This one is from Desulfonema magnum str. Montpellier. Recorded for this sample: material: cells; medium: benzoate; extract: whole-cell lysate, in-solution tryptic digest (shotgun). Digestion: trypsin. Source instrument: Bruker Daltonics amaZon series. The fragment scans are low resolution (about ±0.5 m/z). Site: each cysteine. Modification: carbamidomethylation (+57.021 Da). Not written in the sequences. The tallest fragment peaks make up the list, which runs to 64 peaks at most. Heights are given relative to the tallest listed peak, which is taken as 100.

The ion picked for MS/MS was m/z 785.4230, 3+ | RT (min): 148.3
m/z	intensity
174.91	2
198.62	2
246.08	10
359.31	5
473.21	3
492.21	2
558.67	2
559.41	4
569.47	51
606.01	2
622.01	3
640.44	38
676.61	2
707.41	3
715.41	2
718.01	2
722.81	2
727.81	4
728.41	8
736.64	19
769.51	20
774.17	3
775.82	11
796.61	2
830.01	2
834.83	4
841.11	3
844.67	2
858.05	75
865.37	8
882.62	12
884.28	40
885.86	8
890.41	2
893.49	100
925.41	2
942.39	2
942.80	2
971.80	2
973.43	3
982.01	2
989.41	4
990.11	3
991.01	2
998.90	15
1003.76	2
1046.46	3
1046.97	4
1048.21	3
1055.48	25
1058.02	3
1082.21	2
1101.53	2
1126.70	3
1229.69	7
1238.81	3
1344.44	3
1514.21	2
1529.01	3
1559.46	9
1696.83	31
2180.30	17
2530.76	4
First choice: REEMAEGTVILNEIEAPLIAR
Reliability: 0.99
PTMs: none
Error: +6.8 ppm
Matched intensity: 69%
Backbone bonds with an ion: 10 of 20
Source protein: Oxidoreductase domain-containing protein (dnm_073740, A0A975BTD4)
Peak assignments:
246.08,y2
359.31,y3
569.47,y5
640.44,y6
769.51,y7
882.62,y8
1238.81,y11
676.61,y12^2
1229.69,b11
736.64,b13^2
858.05,b15^2
893.49,b16^2
998.90,b18^2
1055.48,b19^2
2180.30,b20
1696.83,b15-H2O